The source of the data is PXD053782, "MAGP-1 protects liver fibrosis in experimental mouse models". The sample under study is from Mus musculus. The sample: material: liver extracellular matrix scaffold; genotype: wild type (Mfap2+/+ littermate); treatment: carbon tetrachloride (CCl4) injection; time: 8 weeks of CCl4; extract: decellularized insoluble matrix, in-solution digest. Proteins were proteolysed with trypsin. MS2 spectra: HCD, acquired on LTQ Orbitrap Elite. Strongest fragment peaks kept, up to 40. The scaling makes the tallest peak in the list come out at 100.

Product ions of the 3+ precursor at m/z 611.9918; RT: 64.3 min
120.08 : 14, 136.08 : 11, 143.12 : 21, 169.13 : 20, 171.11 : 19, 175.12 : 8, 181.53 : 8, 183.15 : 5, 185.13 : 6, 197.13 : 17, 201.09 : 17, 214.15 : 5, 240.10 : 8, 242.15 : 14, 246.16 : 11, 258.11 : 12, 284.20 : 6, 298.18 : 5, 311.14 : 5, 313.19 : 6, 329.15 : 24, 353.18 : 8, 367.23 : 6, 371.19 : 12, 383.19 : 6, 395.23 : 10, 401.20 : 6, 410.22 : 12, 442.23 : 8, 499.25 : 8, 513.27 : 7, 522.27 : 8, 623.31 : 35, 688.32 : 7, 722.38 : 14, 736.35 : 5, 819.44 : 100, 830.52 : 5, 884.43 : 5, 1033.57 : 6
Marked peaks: {"y7": 819.44, "y5": 623.31, "a2": 143.12, "int PV-CO": 169.13, "b2": 171.11, "int AE": 201.09, "int PV": 197.13, "y6": 722.38, "imm(F)": 120.08, "y7++": 410.22, "y2": 246.16, "y4": 522.27, "y6-NH3++": 353.18, "y1": 175.12, "b7": 688.32, "b4-H2O": 383.19, "b4": 401.20, "y9": 1033.57, "b9-H2O": 884.43, "int PVT": 298.18}
Proposed sequence: AVTQ[Deamidated]SAEITIPVTFEAR
Match confidence: almost certain
Also possible: none found
Modified residues: deamidation on Q4
Chemical formula: C81H132N20O28
Monoisotopic mass: 1832.9520 Da
Precursor mass error: +0.9 ppm
Backbone bonds with an ion: 10 of 16
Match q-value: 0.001
From protein: Heat shock protein beta-1 (Hspb1, P14602)
Taxon: Mus musculus
Order not shown by the fragments: A1-V2, T3-Q4, S5-E7, T9-I10, F14-E15